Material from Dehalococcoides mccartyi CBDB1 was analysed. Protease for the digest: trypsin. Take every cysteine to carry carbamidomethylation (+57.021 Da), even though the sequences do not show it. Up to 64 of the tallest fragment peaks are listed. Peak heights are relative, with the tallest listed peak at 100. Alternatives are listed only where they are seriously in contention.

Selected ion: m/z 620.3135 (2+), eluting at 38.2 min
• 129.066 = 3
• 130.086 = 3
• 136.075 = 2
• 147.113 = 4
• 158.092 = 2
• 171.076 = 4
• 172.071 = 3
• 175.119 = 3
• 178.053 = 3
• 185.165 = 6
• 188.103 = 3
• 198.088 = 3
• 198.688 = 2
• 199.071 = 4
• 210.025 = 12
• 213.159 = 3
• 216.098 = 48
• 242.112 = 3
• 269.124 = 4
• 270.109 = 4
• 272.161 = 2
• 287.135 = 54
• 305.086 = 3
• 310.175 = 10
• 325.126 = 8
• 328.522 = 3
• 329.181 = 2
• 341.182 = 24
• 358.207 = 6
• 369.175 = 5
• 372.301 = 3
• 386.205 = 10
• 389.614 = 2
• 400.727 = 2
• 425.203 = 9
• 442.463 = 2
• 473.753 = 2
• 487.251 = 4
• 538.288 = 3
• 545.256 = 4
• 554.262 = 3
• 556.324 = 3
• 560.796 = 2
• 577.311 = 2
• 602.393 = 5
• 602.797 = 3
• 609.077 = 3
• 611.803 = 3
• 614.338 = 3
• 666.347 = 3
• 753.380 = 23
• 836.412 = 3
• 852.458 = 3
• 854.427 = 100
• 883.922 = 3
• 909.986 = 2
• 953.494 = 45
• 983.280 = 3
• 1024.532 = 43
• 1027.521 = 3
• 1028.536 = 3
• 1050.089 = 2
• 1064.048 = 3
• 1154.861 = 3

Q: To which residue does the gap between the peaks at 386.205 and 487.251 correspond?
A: Between the peaks lies a gap of 101.046, matching threonine (T), for which the residue mass is 101.048.

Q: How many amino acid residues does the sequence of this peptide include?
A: The peptide is 11 residues long.

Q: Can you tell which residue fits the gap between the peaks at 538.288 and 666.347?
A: Observed 128.059, residue mass 128.059, matched to glutamine (Q).

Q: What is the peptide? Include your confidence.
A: TNAVTSQLDYK, high, 99%

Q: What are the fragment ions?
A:
* 130.086 = y1-NH3
* 136.075 = immonium Y
* 147.113 = y1
* 188.103 = a2
* 198.088 = b2-H2O
* 199.071 = b2-NH3
* 216.098 = b2
* 269.124 = b3-H2O
* 270.109 = b3-NH3
* 272.161 = internal AVT
* 287.135 = b3
* 310.175 = y2
* 329.181 = internal SQL
* 358.207 = a4
* 369.175 = b4-NH3
* 386.205 = b4
* 425.203 = y3
* 487.251 = b5
* 538.288 = y4
* 611.803 = parent-NH3 2+
* 666.347 = y5
* 753.380 = y6
* 836.412 = y7-H2O
* 854.427 = y7
* 953.494 = y8
* 1024.532 = y9

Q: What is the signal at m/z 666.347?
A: The ion observed at m/z 666.347 is y5. It represents the last 5 residues (QLDYK), charge 1+.

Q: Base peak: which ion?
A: You are looking at y7 at m/z 854.427, which corresponds to the last 7 residues (TSQLDYK), charge 1+.